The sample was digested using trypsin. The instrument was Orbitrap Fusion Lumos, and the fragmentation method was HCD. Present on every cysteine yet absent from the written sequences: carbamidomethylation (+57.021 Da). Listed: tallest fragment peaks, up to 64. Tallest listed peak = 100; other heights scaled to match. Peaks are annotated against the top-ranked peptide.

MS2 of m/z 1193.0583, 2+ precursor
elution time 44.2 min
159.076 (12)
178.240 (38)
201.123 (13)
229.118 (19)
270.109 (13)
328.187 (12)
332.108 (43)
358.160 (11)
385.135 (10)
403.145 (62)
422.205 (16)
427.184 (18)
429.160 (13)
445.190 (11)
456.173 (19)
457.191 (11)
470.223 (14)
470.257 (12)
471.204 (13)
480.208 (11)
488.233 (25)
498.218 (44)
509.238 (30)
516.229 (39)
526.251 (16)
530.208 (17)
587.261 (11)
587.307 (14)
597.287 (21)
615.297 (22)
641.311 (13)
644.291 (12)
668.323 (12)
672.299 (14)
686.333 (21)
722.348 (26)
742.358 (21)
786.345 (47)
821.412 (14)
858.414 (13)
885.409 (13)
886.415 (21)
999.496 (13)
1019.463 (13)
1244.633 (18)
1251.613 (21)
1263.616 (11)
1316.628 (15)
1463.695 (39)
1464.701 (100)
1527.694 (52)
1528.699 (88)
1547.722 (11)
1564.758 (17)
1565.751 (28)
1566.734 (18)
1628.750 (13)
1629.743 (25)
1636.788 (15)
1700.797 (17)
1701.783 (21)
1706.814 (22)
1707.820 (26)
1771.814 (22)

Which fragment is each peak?
b2: 159.076
b3-H2O: 270.109
internal DLV: 328.187
internal SED: 332.108
internal EDL: 358.160
b4-H2O: 385.135
b4: 403.145
y4: 422.205
internal SEDL: 445.190
a5: 488.233
b5-H2O: 498.218
y5: 509.238
b5: 516.229
internal PDTTD: 530.208
b6-H2O: 597.287
b6: 615.297
b7-H2O: 668.323
y6: 672.299
b7: 686.333
y7-CH4SO: 722.348
y7: 786.345
y8-CH4SO: 821.412
b9: 858.414
y8: 885.409
y12-CH4SO: 1251.613
y14-CH4SO: 1463.695
y14: 1527.694
y14 13C: 1528.699
y15: 1628.750
y17-CH4SO: 1706.814
y17-CH4SO 13C: 1707.820

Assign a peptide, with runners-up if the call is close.
ASEDLVAATPDTTDLVNYSGAM(ox)K
Reliability: 0.99
Other candidates: n/a

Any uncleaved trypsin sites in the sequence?
It has none.

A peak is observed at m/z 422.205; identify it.
The identity of the m/z 422.205 peak is y4: the last 4 residues (GAMK), charge 1+.